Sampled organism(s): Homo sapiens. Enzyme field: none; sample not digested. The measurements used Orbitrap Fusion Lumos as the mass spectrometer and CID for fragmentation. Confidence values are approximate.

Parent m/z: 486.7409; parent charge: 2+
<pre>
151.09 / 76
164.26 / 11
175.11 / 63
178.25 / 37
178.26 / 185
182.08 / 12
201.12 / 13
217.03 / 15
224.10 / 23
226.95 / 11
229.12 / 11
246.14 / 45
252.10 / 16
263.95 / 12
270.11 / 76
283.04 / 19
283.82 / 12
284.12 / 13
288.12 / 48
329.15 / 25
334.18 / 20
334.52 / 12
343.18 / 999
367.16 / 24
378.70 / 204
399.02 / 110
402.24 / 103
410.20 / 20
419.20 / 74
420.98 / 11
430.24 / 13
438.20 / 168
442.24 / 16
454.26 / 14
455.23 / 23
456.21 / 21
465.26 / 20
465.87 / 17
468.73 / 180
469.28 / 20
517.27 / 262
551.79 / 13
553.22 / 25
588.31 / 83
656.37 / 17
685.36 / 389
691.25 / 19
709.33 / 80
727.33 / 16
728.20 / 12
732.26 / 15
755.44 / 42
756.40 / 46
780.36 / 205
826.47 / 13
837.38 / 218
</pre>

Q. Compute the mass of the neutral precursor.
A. Subtract 1.00728 from the m/z and multiply the result by 2: 971.467 Da.

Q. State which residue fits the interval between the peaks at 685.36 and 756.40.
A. Measured gap 71.04 versus residue mass 71.04: a match to alanine (A).

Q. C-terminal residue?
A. Valine (V).

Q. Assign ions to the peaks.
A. 175.11 [y(2) +GV], 246.14 [y(3) +A], 402.24 [y(4) +R], 517.27 [y(5) +D], 588.31 [y(6) +A], 685.36 [y(7) +P], 343.18 [y(7)^2+], 756.40 [y(8) +A], 378.70 [y(8)^2+], 288.12 [b(3) +ESA], 727.33 [b(7)], 334.18 [y(7)-H2O^2+], 270.11 [b(3)-H2O], 367.16 [b(4)-H2O], 438.20 [b(5)-H2O], 553.22 [b(6)-H2O], 709.33 [b(7)-H2O], 780.36 [b(8)-H2O], 837.38 [b(9)-H2O], 419.20 [b(9)-H2O^2+], 284.12 [int. PAD]

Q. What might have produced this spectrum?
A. ESAPADRAGV
Estimated confidence: very high, 99%

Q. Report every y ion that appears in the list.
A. y2, y3, y4, y5, y6, y7 and y8.

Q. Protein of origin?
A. Ras-specific guanine nucleotide-releasing factor 2 (RASGRF2, O14827), residues 827 to 836.